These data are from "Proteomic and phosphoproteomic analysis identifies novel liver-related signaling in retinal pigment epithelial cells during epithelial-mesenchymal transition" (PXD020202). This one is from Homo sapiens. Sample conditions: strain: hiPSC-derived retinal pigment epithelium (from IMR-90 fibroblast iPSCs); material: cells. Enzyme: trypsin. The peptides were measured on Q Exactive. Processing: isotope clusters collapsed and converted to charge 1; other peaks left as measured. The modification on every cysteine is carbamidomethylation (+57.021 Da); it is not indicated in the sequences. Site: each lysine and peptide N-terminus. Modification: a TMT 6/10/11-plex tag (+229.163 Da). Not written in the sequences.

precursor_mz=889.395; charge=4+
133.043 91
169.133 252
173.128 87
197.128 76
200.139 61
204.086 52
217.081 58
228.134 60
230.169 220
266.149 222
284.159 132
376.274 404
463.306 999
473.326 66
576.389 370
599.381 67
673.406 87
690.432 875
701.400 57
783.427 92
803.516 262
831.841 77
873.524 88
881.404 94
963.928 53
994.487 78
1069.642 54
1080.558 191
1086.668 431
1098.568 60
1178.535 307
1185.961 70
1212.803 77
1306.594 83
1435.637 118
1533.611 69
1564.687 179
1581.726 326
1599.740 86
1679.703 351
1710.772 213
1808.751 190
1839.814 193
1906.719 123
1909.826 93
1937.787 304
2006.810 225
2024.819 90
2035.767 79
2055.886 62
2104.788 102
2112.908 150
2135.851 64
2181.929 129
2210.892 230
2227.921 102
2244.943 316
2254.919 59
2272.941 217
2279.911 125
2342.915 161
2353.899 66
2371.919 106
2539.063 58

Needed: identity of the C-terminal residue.
It is lysine (K).

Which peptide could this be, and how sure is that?
NVRS[+79.9663]DIS[+79.9663]DQEEDEESEGCPVSINLSK
Confidence: 0.99

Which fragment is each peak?
imm(C(cam)): 133.043
internal PV-CO: 169.133
internal PV: 197.128
internal IN-CO: 200.139
internal ES: 217.081
internal IN: 228.134
tag ion: 230.169
internal PVS-H2O: 266.149
internal PVS: 284.159
y1: 376.274
y2: 463.306
y3: 576.389
b3: 599.381
y4-NH3: 673.406
y4: 690.432
b5-H3PO4: 783.427
y5: 803.516
y6-NH3: 873.524
b5: 881.404
b6: 994.487
y8-NH3: 1069.642
y8: 1086.668
b8-H3PO4: 1178.535
b18-H3PO4++: 1185.961
b9-H3PO4: 1306.594
b10-H3PO4: 1435.637
b10: 1533.611
b11-H3PO4: 1564.687
b12-H3PO4: 1679.703
b13-H3PO4: 1808.751
b13: 1906.719
b14-H3PO4: 1937.787
b15-H3PO4: 2024.819
b14: 2035.767
b15-H2O: 2104.788
b17-H3PO4: 2210.892

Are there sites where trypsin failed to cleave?
The sequence shows 1: after R3.

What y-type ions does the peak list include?
y1, y2, y3, y4, y5 and y8.

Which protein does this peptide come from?
Pericentriolar material 1 protein (PCM1, Q15154), residues 1762 to 1787.

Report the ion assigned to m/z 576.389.
The ion y3 gives the peak at m/z 576.389; it corresponds to the last 3 residues (LSK), charge 1+.